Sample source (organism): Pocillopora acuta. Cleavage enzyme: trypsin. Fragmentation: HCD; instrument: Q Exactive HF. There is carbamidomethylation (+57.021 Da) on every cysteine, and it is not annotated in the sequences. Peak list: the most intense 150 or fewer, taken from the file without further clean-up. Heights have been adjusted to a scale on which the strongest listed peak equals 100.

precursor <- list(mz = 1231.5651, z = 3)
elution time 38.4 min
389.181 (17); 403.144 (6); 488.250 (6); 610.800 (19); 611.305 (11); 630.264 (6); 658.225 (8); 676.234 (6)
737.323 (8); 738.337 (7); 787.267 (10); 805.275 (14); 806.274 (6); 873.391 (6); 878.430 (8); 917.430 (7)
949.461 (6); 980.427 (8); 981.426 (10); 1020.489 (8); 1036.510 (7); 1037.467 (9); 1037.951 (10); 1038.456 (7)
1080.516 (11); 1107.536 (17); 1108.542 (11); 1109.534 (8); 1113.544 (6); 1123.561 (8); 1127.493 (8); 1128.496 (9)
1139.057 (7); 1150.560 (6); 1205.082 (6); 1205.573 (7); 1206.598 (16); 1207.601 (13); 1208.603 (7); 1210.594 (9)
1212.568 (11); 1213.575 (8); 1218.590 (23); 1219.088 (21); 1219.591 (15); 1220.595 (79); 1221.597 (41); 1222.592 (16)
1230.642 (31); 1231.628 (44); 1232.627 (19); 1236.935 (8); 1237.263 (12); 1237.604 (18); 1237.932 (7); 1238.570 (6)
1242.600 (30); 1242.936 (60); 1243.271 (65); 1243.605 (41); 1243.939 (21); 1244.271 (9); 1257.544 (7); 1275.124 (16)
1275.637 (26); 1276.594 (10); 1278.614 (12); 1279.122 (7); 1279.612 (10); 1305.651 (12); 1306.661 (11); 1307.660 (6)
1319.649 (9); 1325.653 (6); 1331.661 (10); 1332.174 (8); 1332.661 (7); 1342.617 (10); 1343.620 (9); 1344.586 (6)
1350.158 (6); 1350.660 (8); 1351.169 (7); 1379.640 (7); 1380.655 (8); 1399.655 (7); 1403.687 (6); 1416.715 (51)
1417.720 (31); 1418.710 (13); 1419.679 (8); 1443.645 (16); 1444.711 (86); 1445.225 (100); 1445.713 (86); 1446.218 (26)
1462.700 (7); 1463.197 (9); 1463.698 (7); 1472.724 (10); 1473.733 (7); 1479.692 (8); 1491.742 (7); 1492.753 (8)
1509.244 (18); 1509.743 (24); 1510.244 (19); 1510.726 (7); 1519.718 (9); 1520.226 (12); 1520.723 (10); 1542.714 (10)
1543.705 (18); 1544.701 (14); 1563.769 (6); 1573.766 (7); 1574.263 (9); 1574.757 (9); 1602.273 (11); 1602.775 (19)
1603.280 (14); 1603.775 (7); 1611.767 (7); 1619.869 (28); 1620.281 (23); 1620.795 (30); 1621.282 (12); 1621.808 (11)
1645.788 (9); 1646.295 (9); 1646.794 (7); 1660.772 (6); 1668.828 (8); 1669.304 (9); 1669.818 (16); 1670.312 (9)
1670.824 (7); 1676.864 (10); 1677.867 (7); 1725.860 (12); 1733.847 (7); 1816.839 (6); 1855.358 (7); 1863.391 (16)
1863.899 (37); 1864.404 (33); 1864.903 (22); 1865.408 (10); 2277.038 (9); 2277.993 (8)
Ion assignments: 1036.510: y9, 1123.561: y10 +S, 1220.595: y11 +P, 610.800: y11^2, 1319.649: y12 +V, 1416.715: y13 +P, 1563.769: y14 +F, 1676.864: y15 +L, 1218.590: y22^2, 1275.124: y23^2 +I, 1331.661: y24^2 +I, 1444.711: y26^2 +PE, 1509.244: y27^2 +E, 1573.766: y28^2 +E, 1602.273: y29^2 +G, 1645.788: y30^2 +S, 403.144: b4, 676.234: b7 +SGE, 805.275: b8 +E, 1257.544: b12, 2277.038: b21, 1379.640: b26^2, 658.225: b7-H2O, 787.267: b8-H2O, 1276.594: b24-H2O^2, 611.305: y11^2 M+1, 806.274: b8 M+1, 1219.088: y22^2 M+1, 1219.591: y22^2 M+2, 1221.597: y11 M+1, 1222.592: y11 M+2, 1332.174: y24^2 M+1, 1417.720: y13 M+1, 1445.225: y26^2 M+1, 1509.743: y27^2 M+1, 1510.244: y27^2 M+2, 1574.263: y28^2 M+1, 1574.757: y28^2 M+2, 1602.775: y29^2 M+1, 1603.280: y29^2 M+2, 1603.775: y29^2 M+3, 1646.295: y30^2 M+1, 1646.794: y30^2 M+2, 1677.867: y15 M+1
ID: ATDDSGEEPEIICSRPSGDLFPVPSTTEVVCTAR (0.90)
Chemical formula: C154H246N42O59S2 | Error: -6.7 ppm | Bonds covered: 16 of 33 | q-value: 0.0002 | Source protein: HYR domain-containing protein (PMEA_00012090, A0AAU9WT78) | Position in protein: 53-86 | Neutral mass: 3691.673 Da | Order taken from the database: A1-D4, P9-E10, C13-D19, T27-R34